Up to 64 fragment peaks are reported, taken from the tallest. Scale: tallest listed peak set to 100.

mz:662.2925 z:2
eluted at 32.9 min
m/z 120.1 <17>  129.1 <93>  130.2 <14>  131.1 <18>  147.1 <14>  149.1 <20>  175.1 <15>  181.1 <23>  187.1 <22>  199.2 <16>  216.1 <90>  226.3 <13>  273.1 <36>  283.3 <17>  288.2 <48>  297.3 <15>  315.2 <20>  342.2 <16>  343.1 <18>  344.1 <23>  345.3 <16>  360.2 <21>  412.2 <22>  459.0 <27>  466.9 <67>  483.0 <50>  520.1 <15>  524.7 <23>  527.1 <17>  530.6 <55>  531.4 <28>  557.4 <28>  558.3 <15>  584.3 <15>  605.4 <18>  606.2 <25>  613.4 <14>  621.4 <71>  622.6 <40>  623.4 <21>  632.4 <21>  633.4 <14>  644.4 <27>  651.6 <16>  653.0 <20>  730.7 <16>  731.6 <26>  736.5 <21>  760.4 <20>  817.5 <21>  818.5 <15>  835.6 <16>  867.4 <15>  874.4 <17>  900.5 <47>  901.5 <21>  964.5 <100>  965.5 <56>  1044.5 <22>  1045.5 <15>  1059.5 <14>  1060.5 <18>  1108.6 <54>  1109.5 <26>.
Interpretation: SQGSPMDPMVM(ox)K
Reliability: toss-up, 55%
Next best: SQGSPMDPM(ox)VMK [toss-up, 45%]
Same sequence; the site is what is uncertain.
Protein match: AT-rich interactive domain-containing protein 1B (ARID1B, Q8NFD5)
Residues: 596-607
Protein's organism: Homo sapiens
Measured neutral mass: 1322.570 Da
Fragment assignments, assuming the first: 147.1 -> y1, 621.4 -> y5, 736.5 -> y6, 867.4 -> y7, 964.5 -> y8, 483.0 -> y8++, 1108.6 -> y10, 216.1 -> b2, 273.1 -> b3, 360.2 -> b4, 129.1 -> y1-H2O, 199.2 -> b2-NH3, 342.2 -> b4-H2O, 965.5 -> y8 13C, 1109.5 -> y10 13C

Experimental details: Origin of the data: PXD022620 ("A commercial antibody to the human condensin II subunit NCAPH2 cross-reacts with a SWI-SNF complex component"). The sample is from Homo sapiens. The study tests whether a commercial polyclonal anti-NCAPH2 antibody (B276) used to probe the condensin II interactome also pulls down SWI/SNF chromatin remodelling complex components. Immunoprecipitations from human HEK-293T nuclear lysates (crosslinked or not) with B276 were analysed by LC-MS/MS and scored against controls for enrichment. Sample details: extract: on-bead tryptic digest of immunoprecipitate; method: Orbitrap Fusion. Protease: trypsin. Fragmentation technique: HCD. The fragment scans are low resolution (about ±0.5 m/z).